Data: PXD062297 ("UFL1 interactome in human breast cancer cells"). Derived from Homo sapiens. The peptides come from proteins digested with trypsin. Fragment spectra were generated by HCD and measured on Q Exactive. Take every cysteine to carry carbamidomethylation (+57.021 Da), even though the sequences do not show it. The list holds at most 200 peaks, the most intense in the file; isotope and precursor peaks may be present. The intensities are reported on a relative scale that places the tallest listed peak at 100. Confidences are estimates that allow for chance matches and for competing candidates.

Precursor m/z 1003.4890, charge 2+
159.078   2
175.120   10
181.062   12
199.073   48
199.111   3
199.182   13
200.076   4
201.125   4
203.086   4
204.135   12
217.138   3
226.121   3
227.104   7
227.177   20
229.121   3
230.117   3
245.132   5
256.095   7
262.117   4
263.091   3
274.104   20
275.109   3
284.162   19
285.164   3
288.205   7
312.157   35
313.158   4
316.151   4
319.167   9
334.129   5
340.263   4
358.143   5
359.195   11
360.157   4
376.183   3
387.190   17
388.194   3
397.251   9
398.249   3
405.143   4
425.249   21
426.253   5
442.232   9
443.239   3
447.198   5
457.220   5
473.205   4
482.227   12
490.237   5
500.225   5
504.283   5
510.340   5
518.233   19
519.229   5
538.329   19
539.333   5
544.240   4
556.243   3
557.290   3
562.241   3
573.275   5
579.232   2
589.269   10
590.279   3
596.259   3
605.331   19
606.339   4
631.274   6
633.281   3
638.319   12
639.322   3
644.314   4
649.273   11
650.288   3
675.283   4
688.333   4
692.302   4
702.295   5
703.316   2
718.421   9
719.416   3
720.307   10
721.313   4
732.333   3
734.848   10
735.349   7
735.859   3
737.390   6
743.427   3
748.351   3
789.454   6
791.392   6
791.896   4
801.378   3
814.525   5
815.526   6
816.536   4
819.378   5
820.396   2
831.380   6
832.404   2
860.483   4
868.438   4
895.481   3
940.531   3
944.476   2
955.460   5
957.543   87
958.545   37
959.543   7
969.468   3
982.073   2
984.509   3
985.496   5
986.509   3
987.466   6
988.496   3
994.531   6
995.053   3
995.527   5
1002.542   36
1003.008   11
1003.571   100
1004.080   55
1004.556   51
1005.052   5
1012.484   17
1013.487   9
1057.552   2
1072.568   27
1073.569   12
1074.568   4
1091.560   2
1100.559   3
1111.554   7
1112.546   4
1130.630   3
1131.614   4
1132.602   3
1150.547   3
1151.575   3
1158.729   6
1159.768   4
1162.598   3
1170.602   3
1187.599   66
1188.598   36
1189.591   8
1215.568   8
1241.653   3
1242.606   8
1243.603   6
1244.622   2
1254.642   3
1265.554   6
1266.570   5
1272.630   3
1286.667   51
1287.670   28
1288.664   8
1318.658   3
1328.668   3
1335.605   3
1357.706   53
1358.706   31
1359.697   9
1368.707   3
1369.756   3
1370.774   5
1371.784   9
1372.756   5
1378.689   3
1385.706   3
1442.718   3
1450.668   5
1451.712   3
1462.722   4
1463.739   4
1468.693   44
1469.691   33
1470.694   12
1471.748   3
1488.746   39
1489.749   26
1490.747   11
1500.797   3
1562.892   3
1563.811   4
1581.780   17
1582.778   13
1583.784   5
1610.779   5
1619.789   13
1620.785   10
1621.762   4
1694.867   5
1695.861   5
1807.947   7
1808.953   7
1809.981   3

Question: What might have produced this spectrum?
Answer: ASDLMMAVDDPAAITSEIR, probability 99%

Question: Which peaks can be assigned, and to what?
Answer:
957.543,y9
1187.599,y11
1357.706,y13
1286.667,y12
1488.746,y14
958.545,y9 isotope
1188.598,y11 isotope
1358.706,y13 isotope
1287.670,y12 isotope
1072.568,y10
1489.749,y14 isotope
274.104,b3
605.331,y5
518.233,b5
387.190,b4
1619.789,y15
1073.569,y10 isotope
359.195,a4
649.273,b6
1490.747,y14 2nd isotope
720.307,b7
1620.785,y15 isotope
175.120,y1
718.421,y6
1189.591,y11 2nd isotope
1288.664,y12 2nd isotope
959.543,y9 2nd isotope
256.095,b3-H2O
288.205,y2
789.454,y7
504.283,y4
702.295,b7-H2O
245.132,int. LM
500.225,b5-H2O
490.237,a5
334.129,int. MMA
819.378,b8
201.125,int. DL-CO
316.151,int. SDL
606.339,y5 isotope
721.313,b7 isotope
1074.568,y10 2nd isotope
203.086,int. MA
860.483,y8
229.121,int. DL
275.109,b3 isotope
388.194,b4 isotope
263.091,int. MM
217.138,int. LM-CO
159.078,b2